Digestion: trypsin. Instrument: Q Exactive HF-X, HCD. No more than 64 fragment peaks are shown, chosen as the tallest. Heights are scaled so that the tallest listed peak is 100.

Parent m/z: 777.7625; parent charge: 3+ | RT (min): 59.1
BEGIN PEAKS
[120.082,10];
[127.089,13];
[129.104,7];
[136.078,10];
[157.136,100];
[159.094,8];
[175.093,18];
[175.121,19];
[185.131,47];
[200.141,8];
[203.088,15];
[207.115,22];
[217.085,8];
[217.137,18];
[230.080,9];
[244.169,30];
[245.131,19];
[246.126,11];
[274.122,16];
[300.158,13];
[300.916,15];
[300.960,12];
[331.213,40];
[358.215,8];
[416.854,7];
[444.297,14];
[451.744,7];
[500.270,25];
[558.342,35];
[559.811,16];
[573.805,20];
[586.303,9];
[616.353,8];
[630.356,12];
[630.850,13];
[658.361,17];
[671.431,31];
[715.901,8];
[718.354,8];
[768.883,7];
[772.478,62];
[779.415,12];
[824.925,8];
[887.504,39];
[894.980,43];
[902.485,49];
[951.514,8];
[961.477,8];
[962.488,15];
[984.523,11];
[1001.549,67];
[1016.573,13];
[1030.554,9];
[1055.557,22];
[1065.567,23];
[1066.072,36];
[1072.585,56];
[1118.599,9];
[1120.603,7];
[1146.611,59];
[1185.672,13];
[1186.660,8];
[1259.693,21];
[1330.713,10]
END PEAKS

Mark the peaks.
120.082 is imm F, 157.136 is a2, 175.121 is y1, 185.131 is b2, 217.085 is int. DT, 217.137 is int. PF-CO, 230.080 is int. ND, 245.131 is int. PF, 300.158 is b3, 331.213 is y3, 358.215 is int. PFL, 444.297 is y4, 451.744 is b8++, 500.270 is b9++, 558.342 is y5, 573.805 is b10++, 630.356 is b11++, 658.361 is b6, 671.431 is y6, 772.478 is y7, 887.504 is y8, 902.485 is b8, 984.523 is y9-NH3, 1001.549 is y9, 1016.573 is y18++, 1055.557 is y10-NH3, 1065.567 is y19-NH3++, 1066.072 is y19-NH3++ isotope, 1072.585 is y10, 1146.611 is b10, 1185.672 is y11, 1259.693 is b11

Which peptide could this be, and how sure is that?
AIDTTRPFPFLANDTLNIGVR
Match probability: 99%
Also possible: none

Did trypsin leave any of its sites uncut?
It has none.